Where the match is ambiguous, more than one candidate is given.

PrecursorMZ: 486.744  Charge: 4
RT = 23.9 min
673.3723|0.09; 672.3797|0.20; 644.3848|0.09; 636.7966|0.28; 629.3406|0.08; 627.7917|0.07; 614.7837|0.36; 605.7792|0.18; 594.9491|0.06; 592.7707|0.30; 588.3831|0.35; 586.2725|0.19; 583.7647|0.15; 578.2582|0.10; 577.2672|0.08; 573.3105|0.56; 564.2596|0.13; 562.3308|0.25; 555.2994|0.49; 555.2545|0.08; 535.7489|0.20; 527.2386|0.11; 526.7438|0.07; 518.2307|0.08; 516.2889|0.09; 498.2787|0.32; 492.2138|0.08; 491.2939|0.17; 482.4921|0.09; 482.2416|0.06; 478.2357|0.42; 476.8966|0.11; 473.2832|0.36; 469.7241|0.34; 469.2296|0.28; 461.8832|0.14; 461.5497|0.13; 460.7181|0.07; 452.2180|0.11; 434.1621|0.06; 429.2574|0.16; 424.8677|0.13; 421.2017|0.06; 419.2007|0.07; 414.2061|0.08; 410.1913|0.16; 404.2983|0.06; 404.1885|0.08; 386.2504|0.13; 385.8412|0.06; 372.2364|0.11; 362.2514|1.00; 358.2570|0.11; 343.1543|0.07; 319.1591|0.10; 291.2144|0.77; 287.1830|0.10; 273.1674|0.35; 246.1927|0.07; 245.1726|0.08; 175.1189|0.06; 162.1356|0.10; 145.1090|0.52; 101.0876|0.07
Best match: none found

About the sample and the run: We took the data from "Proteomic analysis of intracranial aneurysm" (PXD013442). Sample organism: Homo sapiens. Sample details: material: brain vessel tissue; groups in itraq mix: control and three intracranial aneurysm subgroups (pooled). Digest: trypsin. The instrument in this experiment was LTQ Orbitrap; ions were fragmented by HCD.